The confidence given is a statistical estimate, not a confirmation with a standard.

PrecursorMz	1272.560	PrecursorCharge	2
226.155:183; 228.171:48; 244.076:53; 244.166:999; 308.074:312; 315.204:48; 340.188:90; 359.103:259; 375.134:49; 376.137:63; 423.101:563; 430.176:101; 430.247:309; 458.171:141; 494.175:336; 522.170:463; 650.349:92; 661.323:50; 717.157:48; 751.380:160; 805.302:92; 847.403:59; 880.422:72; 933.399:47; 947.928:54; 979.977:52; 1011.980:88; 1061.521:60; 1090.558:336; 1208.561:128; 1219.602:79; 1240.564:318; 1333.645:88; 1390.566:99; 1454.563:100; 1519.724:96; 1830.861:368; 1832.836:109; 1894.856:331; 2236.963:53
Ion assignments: 244.166 (y2) | 430.247 (y3) | 751.380 (y6) | 880.422 (y7) | 1090.558 (y9) | 1219.602 (y10) | 1333.645 (y11) | 1519.724 (y12) | 1894.856 (y15) | 947.928 (y15^2+) | 1011.980 (y16^2+) | 1061.521 (y17^2+) | 308.074 (b2) | 423.101 (b3) | 522.170 (b4) | 1454.563 (b11) | 226.155 (y2-18) | 1830.861 (y15-64) | 979.977 (y16-64^2+) | 244.076 (b2-64) | 359.103 (b3-64) | 458.171 (b4-64) | 1390.566 (b11-64) | 2236.963 (b18-64) | 494.175 (a4) | 1240.564 (p-64^2+) | 228.171 (internal VK) | 340.188 (internal EPL) | 375.134 (internal C(+57.02)DV) | 376.137 (internal PM(+15.99)M) | 430.176 (internal WNE) | 661.323 (internal PLETGY) | 805.302 (internal PM(+15.99)MWNE)
Match: M(+15.99)C(+57.02)DVKPM(+15.99)MWNEPLETGYWPK
Probability correct: 55%
Other possibilities: M(+15.99)C(+57.02)DVKPMM(+15.99)WNEPLETGYWPK, 40%
Measured neutral mass: 2543.105 Da

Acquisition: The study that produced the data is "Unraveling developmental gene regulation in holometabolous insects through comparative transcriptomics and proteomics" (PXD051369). Organism of origin: Bombyx mori. Proteolysis was carried out with trypsin. Mass spectrometer Orbitrap Exploris 480, fragmentation HCD.